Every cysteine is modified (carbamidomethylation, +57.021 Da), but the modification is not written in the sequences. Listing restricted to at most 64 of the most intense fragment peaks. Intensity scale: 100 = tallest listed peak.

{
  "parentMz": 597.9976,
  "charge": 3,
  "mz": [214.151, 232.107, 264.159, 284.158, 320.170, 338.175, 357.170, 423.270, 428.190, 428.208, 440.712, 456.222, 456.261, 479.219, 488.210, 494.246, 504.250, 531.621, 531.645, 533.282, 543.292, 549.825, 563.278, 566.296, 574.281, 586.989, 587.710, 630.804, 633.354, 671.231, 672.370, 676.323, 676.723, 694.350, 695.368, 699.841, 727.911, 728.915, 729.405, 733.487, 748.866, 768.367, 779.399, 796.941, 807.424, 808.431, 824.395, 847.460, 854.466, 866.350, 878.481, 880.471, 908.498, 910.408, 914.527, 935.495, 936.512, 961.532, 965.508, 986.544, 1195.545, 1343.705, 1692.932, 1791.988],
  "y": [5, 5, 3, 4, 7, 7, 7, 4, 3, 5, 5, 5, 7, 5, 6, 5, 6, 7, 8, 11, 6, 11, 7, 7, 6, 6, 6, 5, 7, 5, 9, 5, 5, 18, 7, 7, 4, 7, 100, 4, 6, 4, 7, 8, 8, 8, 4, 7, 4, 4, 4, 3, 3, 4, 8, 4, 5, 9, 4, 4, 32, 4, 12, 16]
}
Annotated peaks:
- 533.282: y4
- 729.405: y6 +PV
- 914.527: y8 +GK
- 549.825: y10++ +IA
- 727.911: y13++ +IQD
- 1692.932: y15 +TH
- 694.350: b6
- 807.424: b7 +I
- 878.481: b8 +A
- 935.495: b9 +G
- 320.170: b3-H2O
- 1791.988: precursor
- 808.431: b7 isotope
Candidate: VTHIQDIAGKPVCVVR [almost certain, 99%]
PTMs: only the fixed ones
Elemental formula: C78H134N24O22S
Precursor mass error: -6.4 ppm
Share of listed intensity explained: 41%
Bonds covered: 8 of 15
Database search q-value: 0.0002
Measured neutral mass: 1790.971 Da
Order not fixed by the main ion series: T2-H3, I4-D6, P11-V12, C13-R16

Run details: The sample comes from Mus musculus. Sample conditions: material: sperm from caudal epididymis; time: 8 weeks old; multiplexed genotypes: Tmem232 knockout and wild type. Enzyme used for proteolysis: trypsin. Spectrometer: timsTOF Pro. The peak lists were processed by MaxQuant, which moves fragments of known charge to their 1+ m/z.